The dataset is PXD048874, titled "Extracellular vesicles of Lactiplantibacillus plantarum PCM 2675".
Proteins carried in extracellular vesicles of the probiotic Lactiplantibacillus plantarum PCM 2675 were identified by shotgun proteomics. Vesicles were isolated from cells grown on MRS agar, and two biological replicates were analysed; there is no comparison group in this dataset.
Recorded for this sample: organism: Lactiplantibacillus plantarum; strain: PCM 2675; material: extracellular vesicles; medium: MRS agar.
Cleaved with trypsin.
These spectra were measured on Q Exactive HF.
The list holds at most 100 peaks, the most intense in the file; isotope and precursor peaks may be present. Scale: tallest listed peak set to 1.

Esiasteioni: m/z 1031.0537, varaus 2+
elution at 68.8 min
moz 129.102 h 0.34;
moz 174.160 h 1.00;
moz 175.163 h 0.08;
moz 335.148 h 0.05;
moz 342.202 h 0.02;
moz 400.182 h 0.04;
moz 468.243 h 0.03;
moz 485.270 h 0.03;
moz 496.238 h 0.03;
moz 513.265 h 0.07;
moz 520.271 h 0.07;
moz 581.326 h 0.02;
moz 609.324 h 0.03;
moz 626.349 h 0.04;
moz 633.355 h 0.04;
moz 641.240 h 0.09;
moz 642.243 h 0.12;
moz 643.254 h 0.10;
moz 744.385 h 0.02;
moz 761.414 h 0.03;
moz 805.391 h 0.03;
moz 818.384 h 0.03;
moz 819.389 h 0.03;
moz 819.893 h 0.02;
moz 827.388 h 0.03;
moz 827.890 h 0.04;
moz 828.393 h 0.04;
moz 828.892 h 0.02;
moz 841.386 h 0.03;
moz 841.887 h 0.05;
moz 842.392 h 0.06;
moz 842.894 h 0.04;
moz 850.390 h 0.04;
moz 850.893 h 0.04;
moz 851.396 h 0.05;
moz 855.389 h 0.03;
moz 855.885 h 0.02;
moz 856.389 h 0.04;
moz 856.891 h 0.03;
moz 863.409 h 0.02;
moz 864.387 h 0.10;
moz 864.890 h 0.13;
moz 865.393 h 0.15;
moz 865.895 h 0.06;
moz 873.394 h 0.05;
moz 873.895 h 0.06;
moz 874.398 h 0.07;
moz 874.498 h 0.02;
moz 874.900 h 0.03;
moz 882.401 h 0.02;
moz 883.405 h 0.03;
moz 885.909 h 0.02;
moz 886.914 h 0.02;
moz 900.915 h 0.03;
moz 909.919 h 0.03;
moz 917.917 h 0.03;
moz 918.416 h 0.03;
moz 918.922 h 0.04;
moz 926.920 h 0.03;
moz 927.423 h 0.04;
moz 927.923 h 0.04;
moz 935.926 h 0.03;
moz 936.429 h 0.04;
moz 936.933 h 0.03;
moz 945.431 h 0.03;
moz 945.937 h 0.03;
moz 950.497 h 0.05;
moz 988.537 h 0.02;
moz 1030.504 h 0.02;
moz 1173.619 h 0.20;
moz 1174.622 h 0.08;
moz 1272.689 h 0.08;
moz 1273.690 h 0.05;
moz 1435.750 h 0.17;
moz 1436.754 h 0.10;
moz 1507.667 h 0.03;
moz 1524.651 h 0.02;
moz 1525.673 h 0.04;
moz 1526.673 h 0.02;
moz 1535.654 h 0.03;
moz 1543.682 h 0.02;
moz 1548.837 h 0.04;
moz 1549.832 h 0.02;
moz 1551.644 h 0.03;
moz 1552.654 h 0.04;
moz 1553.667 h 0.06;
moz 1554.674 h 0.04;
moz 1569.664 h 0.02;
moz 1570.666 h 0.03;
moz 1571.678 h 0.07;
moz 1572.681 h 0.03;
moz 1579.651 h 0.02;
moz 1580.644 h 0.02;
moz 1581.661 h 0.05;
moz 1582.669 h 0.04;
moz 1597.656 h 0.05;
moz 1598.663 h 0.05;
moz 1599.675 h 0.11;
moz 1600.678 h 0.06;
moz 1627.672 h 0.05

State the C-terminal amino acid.
That is lysine (K).

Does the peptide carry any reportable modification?
No, there is none to report.

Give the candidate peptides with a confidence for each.
GNIDLIYVGQNLQIGGSATK, confident, 99%

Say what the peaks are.
129.10 (y1-H2O); 400.18 (b4); 485.27 (a5); 496.24 (b5-NH3); 513.27 (b5); 520.27 (y6); 609.32 (b6-NH3); 626.35 (b6); 633.36 (y7); 744.39 (y8-NH3); 761.41 (y8); 874.50 (y9); 988.54 (y10); 1173.62 (y12); 1174.62 (y12 iso1); 1272.69 (y13); 1273.69 (y13 iso1); 1435.75 (y14); 1436.75 (y14 iso1); 1548.84 (y15); 1549.83 (y15 iso1)